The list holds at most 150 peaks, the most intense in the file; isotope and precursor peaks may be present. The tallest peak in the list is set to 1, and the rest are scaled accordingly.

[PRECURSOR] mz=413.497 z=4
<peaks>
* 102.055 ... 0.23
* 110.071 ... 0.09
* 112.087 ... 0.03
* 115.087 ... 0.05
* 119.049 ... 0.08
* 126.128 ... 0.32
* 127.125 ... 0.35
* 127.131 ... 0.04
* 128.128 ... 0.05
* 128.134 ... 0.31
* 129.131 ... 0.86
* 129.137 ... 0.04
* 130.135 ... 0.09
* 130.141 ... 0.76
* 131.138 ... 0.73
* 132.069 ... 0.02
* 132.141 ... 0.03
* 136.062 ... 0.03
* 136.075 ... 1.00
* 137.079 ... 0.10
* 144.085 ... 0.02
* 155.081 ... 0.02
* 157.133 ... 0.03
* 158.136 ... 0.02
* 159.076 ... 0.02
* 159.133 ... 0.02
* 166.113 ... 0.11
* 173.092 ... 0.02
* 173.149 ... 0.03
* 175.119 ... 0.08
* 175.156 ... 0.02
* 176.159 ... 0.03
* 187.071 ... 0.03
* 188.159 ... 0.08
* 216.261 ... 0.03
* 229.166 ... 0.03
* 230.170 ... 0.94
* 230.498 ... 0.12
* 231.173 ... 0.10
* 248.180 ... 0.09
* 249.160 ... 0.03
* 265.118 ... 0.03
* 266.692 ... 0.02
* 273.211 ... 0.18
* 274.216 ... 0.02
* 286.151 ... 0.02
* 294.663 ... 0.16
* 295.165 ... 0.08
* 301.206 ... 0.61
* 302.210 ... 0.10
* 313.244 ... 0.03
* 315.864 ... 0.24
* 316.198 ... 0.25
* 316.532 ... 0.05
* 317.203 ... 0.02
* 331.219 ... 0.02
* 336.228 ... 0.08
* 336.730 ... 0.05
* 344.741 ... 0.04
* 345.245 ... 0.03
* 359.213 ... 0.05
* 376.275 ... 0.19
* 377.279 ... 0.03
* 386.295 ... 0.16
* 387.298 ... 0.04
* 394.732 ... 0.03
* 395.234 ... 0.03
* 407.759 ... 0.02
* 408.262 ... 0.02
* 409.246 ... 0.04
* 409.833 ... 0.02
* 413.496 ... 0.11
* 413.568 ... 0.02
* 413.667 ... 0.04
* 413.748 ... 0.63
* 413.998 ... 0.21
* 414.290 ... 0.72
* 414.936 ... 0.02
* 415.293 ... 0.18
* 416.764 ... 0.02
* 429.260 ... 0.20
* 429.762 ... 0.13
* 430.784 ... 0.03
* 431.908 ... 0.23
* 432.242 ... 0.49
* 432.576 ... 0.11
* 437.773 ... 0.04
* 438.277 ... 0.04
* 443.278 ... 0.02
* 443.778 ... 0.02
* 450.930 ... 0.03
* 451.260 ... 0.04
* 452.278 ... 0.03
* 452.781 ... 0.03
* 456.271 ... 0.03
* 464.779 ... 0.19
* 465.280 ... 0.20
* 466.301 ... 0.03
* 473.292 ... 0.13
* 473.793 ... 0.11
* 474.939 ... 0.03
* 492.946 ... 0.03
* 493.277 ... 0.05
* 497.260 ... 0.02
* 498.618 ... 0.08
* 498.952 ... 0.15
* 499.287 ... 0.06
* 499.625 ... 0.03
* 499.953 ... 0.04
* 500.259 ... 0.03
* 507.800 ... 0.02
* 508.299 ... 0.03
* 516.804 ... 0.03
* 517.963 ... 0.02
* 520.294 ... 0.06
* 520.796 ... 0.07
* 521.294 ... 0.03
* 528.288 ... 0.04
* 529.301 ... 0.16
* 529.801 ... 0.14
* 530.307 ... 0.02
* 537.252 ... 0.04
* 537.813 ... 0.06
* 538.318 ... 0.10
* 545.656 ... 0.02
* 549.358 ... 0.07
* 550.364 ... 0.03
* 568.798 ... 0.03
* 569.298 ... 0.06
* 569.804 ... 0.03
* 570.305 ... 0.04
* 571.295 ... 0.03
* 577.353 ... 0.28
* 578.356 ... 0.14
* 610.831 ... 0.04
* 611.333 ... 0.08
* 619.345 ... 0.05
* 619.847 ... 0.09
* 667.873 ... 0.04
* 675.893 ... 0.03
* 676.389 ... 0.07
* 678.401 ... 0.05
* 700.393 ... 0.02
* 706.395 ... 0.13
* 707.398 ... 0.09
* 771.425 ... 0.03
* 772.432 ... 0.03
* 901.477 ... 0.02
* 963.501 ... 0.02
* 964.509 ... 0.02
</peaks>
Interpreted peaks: 376.275: y1+; 266.692: y2++; 344.741: y3++; 437.773: y5++; 473.292: y6++; 315.864: y6+++; 537.813: y7++; 619.345: y8++; 675.893: y9++; 450.930: y9+++; 301.206: b1+; 577.353: b3+; 706.395: b4+; 963.501: b7+; 336.228: y3-NH3++; 429.260: y5-NH3++; 464.779: y6-NH3++; 529.301: y7-NH3++; 610.831: y8-NH3++; 273.211: a1+; 386.295: a2+; 549.358: a3+; 678.401: a4+; 413.496: prec++++; 159.076: internal GE-CO; 187.071: internal GE; 286.151: internal ER; 102.055: imm E; 112.087: imm R-NH3; 136.075: imm Y; 230.170: intact tag; 126.128: reporter ion; 127.125: reporter ion; 127.131: reporter ion; 128.128: reporter ion; 128.134: reporter ion; 129.131: reporter ion; 129.137: reporter ion; 130.135: reporter ion; 130.141: reporter ion; 131.138: reporter ion; 132.141: reporter ion isotope; 137.079: imm Y isotope; 231.173: intact tag isotope; 274.216: a1+ isotope; 302.210: b1+ isotope; 316.198: y6+++ isotope; 316.532: y6+++ 2nd isotope; 336.730: y3-NH3++ isotope; 345.245: y3++ isotope; 377.279: y1+ isotope; 387.298: a2+ isotope; 429.762: y5-NH3++ isotope; 438.277: y5++ isotope; 451.260: y9+++ isotope; 465.280: y6-NH3++ isotope; 473.793: y6++ isotope; 529.801: y7-NH3++ isotope; 530.307: y7-NH3++ 2nd isotope; 550.364: a3+ isotope; 578.356: b3+ isotope; 707.398: b4+ isotope; 964.509: b7+ isotope
Proposed peptide: [+229.1629]-ALYEAGERRK[+229.1629]
Conf.: 99%
Elemental formula: C67[13C]8H125N19[15N]2O20
Explained intensity: 64%
Bonds covered: 8 of 9
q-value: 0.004
Protein: Annexin A1 (ANXA1, P04083)
Location: 205-214
Order taken from the database: G6-E7

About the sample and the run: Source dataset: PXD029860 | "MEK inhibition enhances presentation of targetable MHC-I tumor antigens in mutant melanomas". The biological material was derived from Homo sapiens. Experimental condition: strain: IPC-298; material: melanoma cells. The digestion used trypsin. Measured on Orbitrap Exploris 480 (HCD).